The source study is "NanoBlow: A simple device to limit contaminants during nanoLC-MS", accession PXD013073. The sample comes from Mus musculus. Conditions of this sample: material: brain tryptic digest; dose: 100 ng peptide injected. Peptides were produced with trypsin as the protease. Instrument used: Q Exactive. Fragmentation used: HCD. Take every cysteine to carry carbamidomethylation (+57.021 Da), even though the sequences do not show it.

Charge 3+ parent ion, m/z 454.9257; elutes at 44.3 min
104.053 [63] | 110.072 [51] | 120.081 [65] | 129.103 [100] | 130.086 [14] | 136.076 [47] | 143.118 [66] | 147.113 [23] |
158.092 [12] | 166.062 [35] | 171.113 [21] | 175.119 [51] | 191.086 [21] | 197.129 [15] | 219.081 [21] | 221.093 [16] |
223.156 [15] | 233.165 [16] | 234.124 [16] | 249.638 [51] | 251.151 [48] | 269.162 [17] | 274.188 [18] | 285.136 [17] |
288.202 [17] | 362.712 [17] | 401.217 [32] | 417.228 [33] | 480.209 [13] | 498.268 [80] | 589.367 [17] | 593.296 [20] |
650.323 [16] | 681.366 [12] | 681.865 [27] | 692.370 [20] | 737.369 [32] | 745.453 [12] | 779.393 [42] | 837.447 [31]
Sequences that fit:
1. IHFKPELPPER (99%)
Modified residues: none
Elemental formula: C64H99N17O16
Calculated monoisotopic mass: 1361.7456 Da
Precursor error: +7.1 ppm
Share of listed intensity explained: 38%
Bonds covered: 6 of 10
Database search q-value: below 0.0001
From protein: Amine oxidase [flavin-containing] A (Maoa, Q64133)
Position in protein: 281-291
Species: Mus musculus
Matched peaks: 498.268 = y4, 120.081 = immonium F, 175.119 = y1, 110.072 = immonium H, 249.638 = y4²⁺, 251.151 = b2, 417.228 = y10³⁺, 401.217 = y3, 837.447 = y7, 223.156 = a2, 158.092 = y1-NH3